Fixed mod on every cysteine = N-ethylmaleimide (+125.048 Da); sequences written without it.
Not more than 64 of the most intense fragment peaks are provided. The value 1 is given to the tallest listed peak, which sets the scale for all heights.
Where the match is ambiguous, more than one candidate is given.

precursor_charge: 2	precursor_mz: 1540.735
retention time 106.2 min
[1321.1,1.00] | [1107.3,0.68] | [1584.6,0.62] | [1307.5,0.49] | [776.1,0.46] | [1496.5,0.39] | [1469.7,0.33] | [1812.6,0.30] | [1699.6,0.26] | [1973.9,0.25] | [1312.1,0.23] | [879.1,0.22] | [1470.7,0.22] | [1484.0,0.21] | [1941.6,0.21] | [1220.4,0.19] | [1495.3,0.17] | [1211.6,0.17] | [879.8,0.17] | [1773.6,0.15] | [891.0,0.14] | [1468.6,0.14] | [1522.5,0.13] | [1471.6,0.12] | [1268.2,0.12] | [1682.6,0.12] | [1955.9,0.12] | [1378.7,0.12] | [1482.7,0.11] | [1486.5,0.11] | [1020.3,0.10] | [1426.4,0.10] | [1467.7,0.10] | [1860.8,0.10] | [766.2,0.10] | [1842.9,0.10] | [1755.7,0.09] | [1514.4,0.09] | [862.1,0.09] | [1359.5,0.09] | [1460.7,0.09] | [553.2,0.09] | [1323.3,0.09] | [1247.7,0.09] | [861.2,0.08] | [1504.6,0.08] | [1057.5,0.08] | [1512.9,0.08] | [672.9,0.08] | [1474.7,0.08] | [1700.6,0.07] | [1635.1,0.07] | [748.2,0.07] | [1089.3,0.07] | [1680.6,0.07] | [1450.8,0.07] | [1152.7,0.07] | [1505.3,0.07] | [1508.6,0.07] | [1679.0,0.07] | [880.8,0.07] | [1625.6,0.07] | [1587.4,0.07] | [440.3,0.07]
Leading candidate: IPNDPATGLPYELDNYSISEDGTVTGVDK
Conf.: secure
Competing matches: none in contention
Mods: none | Formula: C134H206N32O51 | Calculated monoisotopic mass: 3079.4510 Da | Explained intensity: 67% | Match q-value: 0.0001
What each peak is:
- 748.2: b8-18
- 766.2: b8
- 776.1: y8
- 861.2: b9-18
- 862.1: b9-17
- 879.1: b9
- 891.0: y9
- 1020.3: y10
- 1089.3: y11-18
- 1107.3: y11
- 1220.4: y12
- 1268.2: b12
- 1307.5: y13
- 1312.1: y25-18^2
- 1321.1: y25^2
- 1378.7: y26^2
- 1426.4: y27-18^2
- 1468.6: a14
- 1484.0: y28^2
- 1496.5: b14
- 1584.6: y15
- 1682.6: y16-17
- 1699.6: y16
- 1700.6: y16 13C
- 1755.7: b16-18
- 1773.6: b16
- 1812.6: y17
- 1860.8: b17
- 1941.6: y18
- 1973.9: b18

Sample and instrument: The peptides result from digestion with trypsin. Measured on Orbitrap Fusion Lumos (CID). Fragment m/z values are accurate only to about 0.5.